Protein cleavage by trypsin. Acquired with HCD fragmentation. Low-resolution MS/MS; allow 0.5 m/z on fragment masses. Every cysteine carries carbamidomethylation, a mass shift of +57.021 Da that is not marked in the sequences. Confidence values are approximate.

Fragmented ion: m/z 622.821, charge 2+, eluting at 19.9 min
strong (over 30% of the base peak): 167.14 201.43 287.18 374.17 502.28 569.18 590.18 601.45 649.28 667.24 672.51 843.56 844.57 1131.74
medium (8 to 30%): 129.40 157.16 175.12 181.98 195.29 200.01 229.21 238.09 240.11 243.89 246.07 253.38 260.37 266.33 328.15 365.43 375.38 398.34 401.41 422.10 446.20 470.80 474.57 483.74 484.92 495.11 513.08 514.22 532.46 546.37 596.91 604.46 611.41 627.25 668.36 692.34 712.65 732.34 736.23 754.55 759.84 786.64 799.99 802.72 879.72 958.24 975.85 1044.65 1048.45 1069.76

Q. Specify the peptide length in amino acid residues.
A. 12 residues in total.

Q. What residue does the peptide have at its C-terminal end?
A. It is arginine (R).

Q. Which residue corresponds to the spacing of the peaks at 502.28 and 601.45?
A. The gap comes to 99.17. The residue that fits is valine (V), residue mass 99.07.

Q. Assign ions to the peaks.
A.
* 157.16 = y1-H2O
* 175.12 = y1
* 201.43 = b2
* 260.37 = a3
* 374.17 = y3
* 502.28 = y4
* 601.45 = y5
* 672.51 = y6
* 786.64 = y7
* 843.56 = y8
* 844.57 = y8 13C
* 1044.65 = y10
* 1131.74 = y11

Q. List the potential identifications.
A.
  LSSNGNAVQAQR [99%]

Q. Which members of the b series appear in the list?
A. b2.

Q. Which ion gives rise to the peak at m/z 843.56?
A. The ion at m/z 843.56 is y8, corresponding to the last 8 residues (GNAVQAQR), charge 1+.